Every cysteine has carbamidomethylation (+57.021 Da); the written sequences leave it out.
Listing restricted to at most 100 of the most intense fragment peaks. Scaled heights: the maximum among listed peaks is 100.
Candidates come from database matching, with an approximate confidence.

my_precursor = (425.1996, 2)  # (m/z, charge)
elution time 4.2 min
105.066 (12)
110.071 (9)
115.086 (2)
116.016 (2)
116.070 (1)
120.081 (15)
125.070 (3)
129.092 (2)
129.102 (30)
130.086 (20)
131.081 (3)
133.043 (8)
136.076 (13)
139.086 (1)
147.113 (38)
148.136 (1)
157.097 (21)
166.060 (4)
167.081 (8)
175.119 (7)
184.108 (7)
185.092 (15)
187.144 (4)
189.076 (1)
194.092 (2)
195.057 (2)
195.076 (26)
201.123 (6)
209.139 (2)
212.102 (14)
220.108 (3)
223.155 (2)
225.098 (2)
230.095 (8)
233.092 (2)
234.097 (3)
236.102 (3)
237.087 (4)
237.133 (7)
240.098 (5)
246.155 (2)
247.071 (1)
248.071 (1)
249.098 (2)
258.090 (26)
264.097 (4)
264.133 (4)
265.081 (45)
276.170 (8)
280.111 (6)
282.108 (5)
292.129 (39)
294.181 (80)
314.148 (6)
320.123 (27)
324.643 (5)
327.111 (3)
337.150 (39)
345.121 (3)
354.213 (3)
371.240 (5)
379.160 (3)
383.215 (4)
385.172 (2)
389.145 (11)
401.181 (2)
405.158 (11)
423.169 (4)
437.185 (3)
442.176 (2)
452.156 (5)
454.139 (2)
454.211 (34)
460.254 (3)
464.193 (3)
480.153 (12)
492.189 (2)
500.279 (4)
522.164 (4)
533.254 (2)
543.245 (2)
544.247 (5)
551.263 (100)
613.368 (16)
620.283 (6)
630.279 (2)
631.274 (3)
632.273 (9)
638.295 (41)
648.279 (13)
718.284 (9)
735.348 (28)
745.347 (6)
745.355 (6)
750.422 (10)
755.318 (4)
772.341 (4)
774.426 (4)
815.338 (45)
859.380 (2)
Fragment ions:
y_4	551.263
y_2	294.181
y_5	638.295
y_1	147.113
y_3	454.211
y_1-H2O	129.102
y_6	735.348
b_2-NH3	195.076
y_1-NH3	130.086
F immonium	120.081
b_2	212.102
internal PCF	405.158
C(cam) immonium	133.043
y_2-H2O	276.170
a_2	184.108
y_5-H2O	620.283
b_3-NH3	282.108
internal SPC	345.121
y_3-NH3	437.185
internal SPC-H2O	327.111
b_4-NH3	379.160
y_4-H2O	533.254
b_2-H2O	194.092
internal PSPC	442.176
internal SPCF	492.189
Suggested sequence: NPSPCFK
Est. probability: 99%
Other possibilities: none close
Modifications: only the fixed ones; Molecular formula: C37H56N10O11S; Calculated mass: 848.3851 Da; Precursor mass error: -0.5 ppm; Share of listed intensity explained: 46%; Bonds covered: 6 of 6; Measured neutral mass: 848.385 Da; Order not shown by the fragments: none

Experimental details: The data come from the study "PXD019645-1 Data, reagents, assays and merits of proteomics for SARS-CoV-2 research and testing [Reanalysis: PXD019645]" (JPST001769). Proteins were digested with trypsin. The peptides were measured on Orbitrap Fusion Lumos.